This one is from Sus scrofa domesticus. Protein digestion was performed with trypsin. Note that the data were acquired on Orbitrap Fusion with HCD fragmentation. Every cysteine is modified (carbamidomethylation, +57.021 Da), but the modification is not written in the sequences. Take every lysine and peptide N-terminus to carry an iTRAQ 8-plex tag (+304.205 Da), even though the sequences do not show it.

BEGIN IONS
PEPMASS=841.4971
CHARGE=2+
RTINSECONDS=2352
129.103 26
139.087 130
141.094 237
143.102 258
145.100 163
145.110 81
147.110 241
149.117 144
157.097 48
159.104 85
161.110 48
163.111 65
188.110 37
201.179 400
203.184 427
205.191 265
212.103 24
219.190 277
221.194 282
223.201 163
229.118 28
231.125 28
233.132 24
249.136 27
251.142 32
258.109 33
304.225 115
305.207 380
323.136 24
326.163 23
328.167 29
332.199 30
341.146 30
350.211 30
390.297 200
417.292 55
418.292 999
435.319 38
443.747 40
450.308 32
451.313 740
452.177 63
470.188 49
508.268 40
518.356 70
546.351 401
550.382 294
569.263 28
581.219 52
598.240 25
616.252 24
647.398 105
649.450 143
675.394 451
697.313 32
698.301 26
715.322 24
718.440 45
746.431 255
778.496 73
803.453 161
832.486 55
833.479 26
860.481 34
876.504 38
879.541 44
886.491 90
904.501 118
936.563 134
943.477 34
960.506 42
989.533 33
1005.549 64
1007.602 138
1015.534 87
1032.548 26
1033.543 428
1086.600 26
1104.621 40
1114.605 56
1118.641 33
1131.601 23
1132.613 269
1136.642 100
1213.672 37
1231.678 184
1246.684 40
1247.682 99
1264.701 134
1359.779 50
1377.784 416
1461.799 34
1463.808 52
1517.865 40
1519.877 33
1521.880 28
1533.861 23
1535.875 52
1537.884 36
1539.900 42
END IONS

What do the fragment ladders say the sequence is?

A precursor at m/z 841.4971 with charge 2+ means a neutral mass of 1680.980 Da.

y ladder, read from the C-terminal end, beginning with water plus a proton (19.018):
y1 451.313: +432.295 = K(+304.21)
y2 550.382: +99.069 = V
y3 649.450: +99.068 = V
y4 778.496: +129.046 = E
y5 879.541: +101.045 = T
y6 936.563: +57.022 = G
y7 1007.602: +71.039 = A
y8 1136.642: +129.040 = E
y9 1264.701: +128.059 = Q
Delta mass, final y ion to intact peptide (MH+): 417.29 = L/I with the terminal +304.21

Stepping through the b ions from the N-terminus, beginning from a proton (1.007):
b1 418.292: +417.285 = L/I with the terminal +304.21
b2 546.351: +128.059 = Q
b3 675.394: +129.043 = E
b4 746.431: +71.037 = A
b5 803.453: +57.022 = G
b6 904.501: +101.048 = T
b7 1033.543: +129.042 = E
b8 1132.613: +99.070 = V
b9 1231.678: +99.065 = V
Spacing between the final b ion and MH+ minus water: 432.30 = K(+304.21)

IQEAGTEVVK is the matched peptide, and its calculated mass is 1680.987 Da. The steps do not tell L from I, so the letters chosen there are not shown by the ladders.

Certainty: high, 99%
Fragment assignments: 229.118 int(EV), 258.109 int(QE), 390.297 a1+, 418.292 b1+, 451.313 y1+, 518.356 a2+, 546.351 b2+, 550.382 y2+, 647.398 a3+, 649.450 y3+, 675.394 b3+, 718.440 a4+, 746.431 b4+, 778.496 y4+, 803.453 b5+, 832.486 precursor-H2O++, 876.504 a6+, 879.541 y5+, 886.491 b6-H2O+, 904.501 b6+, 936.563 y6+, 1005.549 a7+, 1007.602 y7+, 1015.534 b7-H2O+, 1033.543 b7+, 1104.621 a8+, 1114.605 b8-H2O+, 1118.641 y8-H2O+, 1132.613 b8+, 1136.642 y8+, 1213.672 b9-H2O+, 1231.678 b9+, 1246.684 y9-H2O+, 1247.682 y9-NH3+, 1264.701 y9+